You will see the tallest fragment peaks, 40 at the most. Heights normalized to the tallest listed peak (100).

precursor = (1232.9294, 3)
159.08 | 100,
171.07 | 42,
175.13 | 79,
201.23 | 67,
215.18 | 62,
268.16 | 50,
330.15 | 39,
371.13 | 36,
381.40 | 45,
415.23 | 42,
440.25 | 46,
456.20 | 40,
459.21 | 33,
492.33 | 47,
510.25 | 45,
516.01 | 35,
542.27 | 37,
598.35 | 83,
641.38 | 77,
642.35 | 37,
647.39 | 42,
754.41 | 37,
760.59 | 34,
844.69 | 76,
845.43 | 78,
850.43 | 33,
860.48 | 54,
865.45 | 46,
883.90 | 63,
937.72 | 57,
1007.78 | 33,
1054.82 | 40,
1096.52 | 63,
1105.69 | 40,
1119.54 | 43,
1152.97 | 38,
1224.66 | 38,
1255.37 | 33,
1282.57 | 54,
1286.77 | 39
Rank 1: ELPTSLGNALESM[Oxidation]ENSELVAEALGEHVFDYFLR
Reliability: fairly high
Mods: oxidation on M13 | Formula: C163H250N40O56S | Precursor mass error: -0.0 ppm | Bond coverage: 8 of 32 | Protein: Glutamine synthetase (glnA, A0R083) | Position in protein: 390-422 | Taxon: Mycolicibacterium smegmatis | Observed mass: 3695.766 Da | Residues whose order the peaks leave open: E1-L6, G7-E11, S12-S16, E17-L23, G24-E25, H26-V27, F28-D29, Y30-L32
Ions assigned:
- y1, 175.13
- a2, 215.18
- b5-H2O, 510.25
- y4, 598.35
- b6, 641.38
- b6 iso1, 642.35
- b16²⁺, 845.43
- y6, 860.48
- b9-H2O, 865.45
- y8, 1096.52
- y10, 1282.57
- y22²⁺, 1286.77

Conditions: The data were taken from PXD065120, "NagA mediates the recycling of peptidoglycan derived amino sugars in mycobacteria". Sample organism: Mycolicibacterium smegmatis. Conditions of this sample: material: whole cells; medium: Middlebrook 7H9; time: mid-exponential phase (OD600 0.8); genotype: wild type. Peptides were produced with trypsin as the protease. Mass spectrometer: Orbitrap Fusion. Low-resolution MS/MS; allow 0.5 m/z on fragment masses.